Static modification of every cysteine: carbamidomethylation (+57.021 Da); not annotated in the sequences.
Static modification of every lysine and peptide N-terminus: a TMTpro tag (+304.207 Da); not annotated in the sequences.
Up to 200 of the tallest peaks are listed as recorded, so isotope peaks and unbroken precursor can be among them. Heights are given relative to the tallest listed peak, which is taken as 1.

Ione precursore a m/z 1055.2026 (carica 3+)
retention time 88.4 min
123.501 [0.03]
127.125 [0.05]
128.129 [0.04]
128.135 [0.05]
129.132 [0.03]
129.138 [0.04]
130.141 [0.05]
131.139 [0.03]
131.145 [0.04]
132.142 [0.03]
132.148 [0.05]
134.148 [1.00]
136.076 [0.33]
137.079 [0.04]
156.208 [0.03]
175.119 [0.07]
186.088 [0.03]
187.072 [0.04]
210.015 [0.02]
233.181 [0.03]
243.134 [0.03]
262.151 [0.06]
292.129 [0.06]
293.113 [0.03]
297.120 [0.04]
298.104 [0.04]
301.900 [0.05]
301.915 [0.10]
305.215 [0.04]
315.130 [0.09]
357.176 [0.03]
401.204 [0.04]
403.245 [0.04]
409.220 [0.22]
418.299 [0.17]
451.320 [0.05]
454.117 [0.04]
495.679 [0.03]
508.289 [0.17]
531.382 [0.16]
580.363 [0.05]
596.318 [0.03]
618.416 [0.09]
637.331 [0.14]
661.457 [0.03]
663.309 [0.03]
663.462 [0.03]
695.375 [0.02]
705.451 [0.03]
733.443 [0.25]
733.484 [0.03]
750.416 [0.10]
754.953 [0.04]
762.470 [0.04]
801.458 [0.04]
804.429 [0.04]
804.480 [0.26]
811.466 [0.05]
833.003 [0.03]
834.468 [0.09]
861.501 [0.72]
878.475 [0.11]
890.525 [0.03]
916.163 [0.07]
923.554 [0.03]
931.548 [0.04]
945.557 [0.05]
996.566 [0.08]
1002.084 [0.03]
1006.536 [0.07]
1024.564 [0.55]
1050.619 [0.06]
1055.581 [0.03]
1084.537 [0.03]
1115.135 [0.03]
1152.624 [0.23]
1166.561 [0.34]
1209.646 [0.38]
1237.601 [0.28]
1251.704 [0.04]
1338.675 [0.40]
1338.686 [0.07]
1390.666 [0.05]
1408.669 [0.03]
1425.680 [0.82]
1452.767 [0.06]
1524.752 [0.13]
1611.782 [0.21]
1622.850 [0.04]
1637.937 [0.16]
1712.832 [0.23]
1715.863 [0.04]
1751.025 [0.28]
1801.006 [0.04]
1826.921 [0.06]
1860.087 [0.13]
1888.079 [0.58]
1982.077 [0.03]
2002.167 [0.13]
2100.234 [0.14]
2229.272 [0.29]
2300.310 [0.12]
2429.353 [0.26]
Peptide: LISDAGYQGEITSVSTACQQLEVFSR
Assignment confidence: very high, 99%
Intensity explained: 65%
Bond coverage: 24 of 25
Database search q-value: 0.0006
Observed mass: 3162.586 Da
Fragment annotation: 127.125 = reporter | 128.129 = reporter | 128.135 = reporter | 129.132 = reporter | 129.138 = reporter | 130.141 = reporter | 131.139 = reporter | 131.145 = reporter | 132.142 = reporter | 132.148 = reporter | 134.148 = reporter | 136.076 = imm Y | 137.079 = imm Y M+1 | 175.119 = y1 | 186.088 = int(QG) | 187.072 = int(DA) | 243.134 = int(EI) | 262.151 = y2 | 292.129 = int(YQ) | 297.120 = int(QGE-H2O) | 305.215 = whole tag | 315.130 = int(QGE) | 401.204 = int(GEIT) | 409.220 = y3 | 418.299 = b1 | 508.289 = y4 | 531.382 = b2 | 618.416 = b3 | 637.331 = y5 | 705.451 = a4 | 733.443 = b4 | 750.416 = y6 | 804.480 = b5 | 861.501 = b6 | 878.475 = y7 | 996.566 = a7 | 1006.536 = y8 | 1024.564 = b7 | 1152.624 = b8 | 1166.561 = y9 | 1209.646 = b9 | 1237.601 = y10 | 1338.686 = b10 | 1425.680 = y12 | 1524.752 = y13 | 1611.782 = y14 | 1712.832 = y15

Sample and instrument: Sample conditions: organism: Homo sapiens; strain: H1299; material: cells. enzyme=trypsin. Which instrument? Q Exactive HF-X.